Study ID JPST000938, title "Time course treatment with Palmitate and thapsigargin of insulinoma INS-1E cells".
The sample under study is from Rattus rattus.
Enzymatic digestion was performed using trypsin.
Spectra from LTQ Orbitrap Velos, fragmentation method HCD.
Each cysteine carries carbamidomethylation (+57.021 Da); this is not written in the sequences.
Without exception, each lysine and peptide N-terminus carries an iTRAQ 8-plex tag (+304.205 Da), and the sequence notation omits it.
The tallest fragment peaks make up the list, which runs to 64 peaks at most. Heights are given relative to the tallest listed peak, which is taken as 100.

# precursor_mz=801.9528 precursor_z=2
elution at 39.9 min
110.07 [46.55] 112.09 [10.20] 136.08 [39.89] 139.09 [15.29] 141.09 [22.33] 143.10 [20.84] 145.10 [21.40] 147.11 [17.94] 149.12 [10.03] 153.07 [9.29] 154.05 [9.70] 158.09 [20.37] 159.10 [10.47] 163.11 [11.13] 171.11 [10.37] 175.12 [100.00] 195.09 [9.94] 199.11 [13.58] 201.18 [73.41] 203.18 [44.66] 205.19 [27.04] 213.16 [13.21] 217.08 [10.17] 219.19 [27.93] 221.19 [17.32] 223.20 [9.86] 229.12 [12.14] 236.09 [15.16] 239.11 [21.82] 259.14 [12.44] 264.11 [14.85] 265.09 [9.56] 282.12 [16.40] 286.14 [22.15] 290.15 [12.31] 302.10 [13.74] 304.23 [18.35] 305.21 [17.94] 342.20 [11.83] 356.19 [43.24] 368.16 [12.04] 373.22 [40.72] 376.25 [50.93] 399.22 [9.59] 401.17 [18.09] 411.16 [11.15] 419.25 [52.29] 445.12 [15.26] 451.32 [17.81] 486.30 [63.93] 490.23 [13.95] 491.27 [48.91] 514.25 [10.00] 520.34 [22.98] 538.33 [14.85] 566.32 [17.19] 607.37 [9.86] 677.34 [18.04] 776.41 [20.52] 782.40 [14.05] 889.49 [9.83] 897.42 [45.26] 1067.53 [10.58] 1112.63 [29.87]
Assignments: 175.12 y1; 373.22 y3; 486.30 y4; 1112.63 y10; 376.25 b1; 491.27 b2; 677.34 b4; 776.41 b5; 889.49 b6; 158.09 y1-NH3; 259.14 y2-NH3; 356.19 y3-NH3; 286.14 internal GEV; 302.10 internal N(deam)GE; 342.20 internal EVI; 399.22 internal GEVI; 401.17 internal N(deam)GEV; 112.09 Imm-R-NH3; 305.21 whole tag
Call: AN(deam)GEVIVEIPTR
P(correct): 0.99
Error: -1.3 ppm
Bonds covered: 8 of 11
Observed mass: 1601.891 Da
Order taken from the database: G3-E4, V7-E8, P10-T11